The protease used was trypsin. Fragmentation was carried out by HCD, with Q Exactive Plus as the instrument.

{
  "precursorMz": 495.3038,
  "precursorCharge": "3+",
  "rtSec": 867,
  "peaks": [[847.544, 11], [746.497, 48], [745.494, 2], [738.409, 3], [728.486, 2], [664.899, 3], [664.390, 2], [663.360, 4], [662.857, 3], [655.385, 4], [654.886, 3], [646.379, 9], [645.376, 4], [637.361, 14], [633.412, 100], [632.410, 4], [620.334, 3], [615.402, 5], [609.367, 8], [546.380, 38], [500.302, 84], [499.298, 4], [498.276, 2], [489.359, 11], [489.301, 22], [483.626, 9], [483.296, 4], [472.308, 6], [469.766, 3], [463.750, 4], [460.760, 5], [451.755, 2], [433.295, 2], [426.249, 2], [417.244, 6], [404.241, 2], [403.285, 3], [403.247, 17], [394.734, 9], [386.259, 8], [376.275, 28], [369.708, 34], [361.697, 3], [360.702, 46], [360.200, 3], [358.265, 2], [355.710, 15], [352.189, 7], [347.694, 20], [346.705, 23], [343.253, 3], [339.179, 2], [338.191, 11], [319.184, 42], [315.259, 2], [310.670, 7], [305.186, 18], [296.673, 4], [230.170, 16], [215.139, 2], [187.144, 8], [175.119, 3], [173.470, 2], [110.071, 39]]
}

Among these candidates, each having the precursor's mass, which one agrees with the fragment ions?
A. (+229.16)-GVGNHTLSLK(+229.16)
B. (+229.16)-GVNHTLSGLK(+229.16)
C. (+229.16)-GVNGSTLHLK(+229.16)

B, peptide (+229.16)-GVNHTLSGLK(+229.16). b and y ions with a match: 5 for A, 15 for B and 5 for C.

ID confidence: very high
Ion assignments: 633.412 [y4] | 500.302 [b3] | 746.497 [y5] | 360.702 [b5-H2O^2] | 319.184 [b4^2] | 110.071 [imm H] | 546.380 [y3] | 369.708 [b5^2] | 376.275 [y1] | 489.301 [p-H2O^3] | 230.170 [cleaved tag] | 637.361 [b4] | 489.359 [y2] | 847.544 [y6] | 609.367 [a4] | 386.259 [b2] | 187.144 [internal TL-CO] | 310.670 [b4-NH3^2] | 472.308 [a3] | 417.244 [b6-H2O^2] | 615.402 [y4-H2O] | 460.760 [b7-H2O^2] | 620.334 [b4-NH3] | 738.409 [b5] | 469.766 [b7^2] | 498.276 [b8^2] | 358.265 [a2] | 426.249 [b6^2] | 215.139 [internal TL] | 728.486 [y5-H2O]